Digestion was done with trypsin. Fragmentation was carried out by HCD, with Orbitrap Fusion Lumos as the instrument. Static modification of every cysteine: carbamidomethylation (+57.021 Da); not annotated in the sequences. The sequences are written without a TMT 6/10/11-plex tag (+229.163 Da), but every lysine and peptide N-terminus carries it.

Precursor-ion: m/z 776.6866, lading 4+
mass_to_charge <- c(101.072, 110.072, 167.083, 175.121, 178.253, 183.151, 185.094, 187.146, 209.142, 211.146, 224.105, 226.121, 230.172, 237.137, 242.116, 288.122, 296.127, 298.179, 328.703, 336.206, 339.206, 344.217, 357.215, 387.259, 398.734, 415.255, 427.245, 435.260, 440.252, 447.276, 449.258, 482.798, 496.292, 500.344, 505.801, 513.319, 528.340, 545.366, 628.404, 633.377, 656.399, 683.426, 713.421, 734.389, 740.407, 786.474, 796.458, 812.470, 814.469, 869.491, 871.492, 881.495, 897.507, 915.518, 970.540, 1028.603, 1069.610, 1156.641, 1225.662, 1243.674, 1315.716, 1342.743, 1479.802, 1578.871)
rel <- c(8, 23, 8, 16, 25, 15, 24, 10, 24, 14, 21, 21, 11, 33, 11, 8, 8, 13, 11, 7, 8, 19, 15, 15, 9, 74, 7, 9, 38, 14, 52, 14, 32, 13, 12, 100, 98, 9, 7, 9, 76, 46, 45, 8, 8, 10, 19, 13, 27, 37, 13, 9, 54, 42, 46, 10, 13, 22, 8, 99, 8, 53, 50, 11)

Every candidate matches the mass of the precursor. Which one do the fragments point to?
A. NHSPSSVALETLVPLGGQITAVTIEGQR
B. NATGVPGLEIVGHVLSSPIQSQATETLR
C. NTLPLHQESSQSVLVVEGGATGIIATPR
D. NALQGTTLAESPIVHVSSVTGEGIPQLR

The peptide is NALQGTTLAESPIVHVSSVTGEGIPQLR (D). Matched b and y ions: 2 for A, 4 for B, 2 for C and 23 for D.

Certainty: high, 99%
Peak labels: y1+ +R at 175.121, y4+ +PQL at 513.319, y6+ +GI at 683.426, y7+ +E at 812.470, y8+ +G at 869.491, y9+ +T at 970.540, y10+ +V at 1069.610, y11+ +S at 1156.641, y12+ +S at 1243.674, y13+ +V at 1342.743, y14+ +H at 1479.802, y14++ at 740.407, y15+ +V at 1578.871, b1+ +N at 344.217, b2+ +A at 415.255, b3+ +L at 528.340, b4+ +Q at 656.399, b5+ +G at 713.421, b6+ +T at 814.469, b7+ +T at 915.518, b8+ +L at 1028.603, b11+ +AES at 1315.716, b15++ at 881.495, y4-NH3+ at 496.292, y12-H2O+ at 1225.662, b6-H2O+ at 796.458, b7-H2O+ at 897.507, a2+ at 387.259, a3+ at 500.344, a4+ at 628.404, a6+ at 786.474, internal SP-H2O at 167.083, internal PI-CO at 183.151, internal SP at 185.094, internal VH-CO at 209.142, internal PI at 211.146, internal PQ at 226.121, internal VH at 237.137, internal AES at 288.122, internal SPI at 298.179, internal VHV at 336.206, internal IPQ at 339.206, internal PIVH at 447.276, internal PIVHVS at 633.377, imm Q at 101.072, imm H at 110.072, whole tag at 230.172